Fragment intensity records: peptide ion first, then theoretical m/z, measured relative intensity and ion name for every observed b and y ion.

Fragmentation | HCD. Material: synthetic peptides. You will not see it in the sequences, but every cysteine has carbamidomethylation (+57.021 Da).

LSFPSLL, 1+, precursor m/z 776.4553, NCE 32
201.123:14 b2+
245.186:20 y2+
332.218:8 y3+
348.192:3 b3+
429.271:100 y4+
445.245:6 b4+
532.277:2 b5+
576.339:23 y5+
645.361:2 b6+

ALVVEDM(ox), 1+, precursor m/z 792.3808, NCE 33
166.053:26 y1+
185.128:36 b2+
281.080:63 y2+
284.197:100 b3+
383.265:25 b4+
410.123:24 y3+
509.191:38 y4+
512.308:9 b5+
608.260:8 y5+
627.335:6 b6+

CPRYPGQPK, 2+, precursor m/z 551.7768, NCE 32
147.113:15 y1+
244.166:97 y2+
366.168:2 b6++
414.192:4 b3+
430.198:10 b7++
471.761:3 y8++
526.298:6 y5+
577.255:6 b4+
689.362:2 y6+
731.329:14 b6+
859.388:100 b7+

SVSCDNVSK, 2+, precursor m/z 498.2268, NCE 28
147.113:4 y1+
187.108:27 b2+
234.145:7 y2+
274.140:2 b3+
333.213:2 y3+
361.661:2 y6++
405.177:11 y7++
447.256:4 y4+
454.711:1 y8++
562.283:9 y5+
663.240:2 b6+
722.314:11 y6+
809.346:100 y7+

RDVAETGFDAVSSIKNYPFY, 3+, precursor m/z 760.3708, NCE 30
182.081:66 y1+
272.135:4 b2+
329.150:21 y2+
365.180:5 b7++
371.204:6 b3+
426.202:86 y3+
438.714:8 b8++
442.241:16 b4+
496.228:37 b9++
531.746:32 b10++
571.283:44 b5+
581.280:15 b11++
589.266:16 y4+
624.796:9 b12++
672.331:28 b6+
729.353:51 b7+
788.902:12 b15++
831.404:40 y6+
845.923:64 b16++
876.421:19 b8+
919.436:10 y16++
927.455:68 b17++
944.488:15 y7+
991.448:76 b9+
1031.520:19 y8+
1049.516:12 b19++
1062.485:100 b10+
1118.552:44 y9+
1161.553:31 b11+
1217.620:7 y10+
1248.585:8 b12+
1335.618:10 b13+
1448.702:17 b14+

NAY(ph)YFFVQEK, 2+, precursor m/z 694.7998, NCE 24
147.113:9 y1+
186.087:48 b2+
276.155:13 y2+
404.214:31 y3+
429.117:42 b3+
503.282:26 y4+
592.180:24 b4+
637.778:41 y9++
650.351:59 y5+
739.249:14 b5+
797.419:53 y6+
886.317:11 b6+
960.483:80 y7+
985.386:8 b7+
1113.444:4 b8+
1203.512:100 y8+
1242.487:2 b9+
1274.549:2 y9+

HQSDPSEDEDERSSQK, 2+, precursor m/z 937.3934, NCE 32
266.125:79 b2+
353.157:7 b3+
449.235:2 y4+
468.184:100 b4+
605.337:7 y5+
703.805:14 y12++
734.379:35 y6+
761.319:2 y13++
781.311:2 b7+
804.835:2 y14++
849.406:7 y7+
864.341:9 b15++
868.864:16 y15++
896.338:7 b8+
978.449:16 y8+
1093.476:7 y9+
1140.408:12 b10+
1309.550:5 y11+
1406.603:95 y12+
1521.630:7 y13+
1608.662:33 y14+
1736.721:2 y15+

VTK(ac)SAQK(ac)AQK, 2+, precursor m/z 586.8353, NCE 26
147.113:12 y1+
201.123:18 b2+
275.171:8 y2+
329.182:1 b6++
346.208:13 y3+
371.229:9 b3+
414.235:1 b7++
458.261:9 b4+
486.777:91 y8++
516.314:13 y4+
529.298:4 b5+
537.301:67 y9++
644.373:17 y5+
657.357:3 b6+
715.410:32 y6+
802.442:100 y7+
827.462:5 b7+
898.499:4 b8+
972.547:42 y8+
1026.558:5 b9+
1073.595:4 y9+

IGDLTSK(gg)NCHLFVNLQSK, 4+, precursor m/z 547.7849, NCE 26
147.113:4 y1+
171.113:9 b2+
234.145:4 y2+
286.140:11 b3+
362.203:6 y3+
475.287:7 y4+
500.271:3 b5+
500.914:2 b12+++
534.612:3 y12+++
563.623:6 y13+++
589.330:21 y5+
597.305:12 y14+++
620.791:6 b10++
623.324:7 y10++
635.000:13 y15+++
673.342:20 y16+++
677.333:4 b11++
680.346:29 y11++
681.342:6 b17+++
688.399:10 y6+
692.349:100 y17+++
750.867:9 b12++
800.401:4 b13++
801.414:12 y12++
835.467:13 y7+
844.930:33 y13++
857.422:6 b14++
895.454:31 y14++
948.551:4 y8+
951.996:3 y15++
1240.574:2 b10+

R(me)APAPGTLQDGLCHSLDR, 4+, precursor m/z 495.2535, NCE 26
170.111:4 b3++
175.119:10 y1+
242.161:15 b2+
254.156:4 b5++
282.666:4 b6++
290.146:1 y2+
314.164:3 y5++
333.190:5 b7++
389.732:2 b8++
394.179:8 y6++
400.852:3 y10+++
403.230:3 y3+
410.251:100 b4+
438.547:4 y11+++
450.721:3 y7++
479.232:26 y8++
490.262:13 y4+
523.588:42 y14+++
536.746:44 y9++
564.325:20 b6+
600.775:52 y10++
627.321:11 y5+
657.317:26 y11++
665.373:29 b7+
707.841:11 y12++
736.352:26 y13++
778.457:5 b8+
784.878:7 y14++
787.352:7 y6+
957.457:4 y8+
1072.484:3 y9+

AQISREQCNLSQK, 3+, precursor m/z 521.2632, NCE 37
147.113:34 y1+
200.103:86 b2+
275.171:17 y2+
313.187:2 b3+
362.203:42 y3+
475.287:13 y4+
581.785:4 y9++
589.330:9 y5+
625.301:60 y10++
681.843:100 y11++
685.363:2 b6+
745.873:6 y12++
749.361:10 y6+
877.420:2 y7+
1006.462:5 y8+

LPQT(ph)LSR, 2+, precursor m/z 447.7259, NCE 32
175.119:10 y1+
211.144:5 b2+
262.151:10 y2+
339.203:1 b3+
342.657:1 y5++
375.235:15 y3+
391.184:100 y6++
556.249:3 y4+
781.360:10 y6+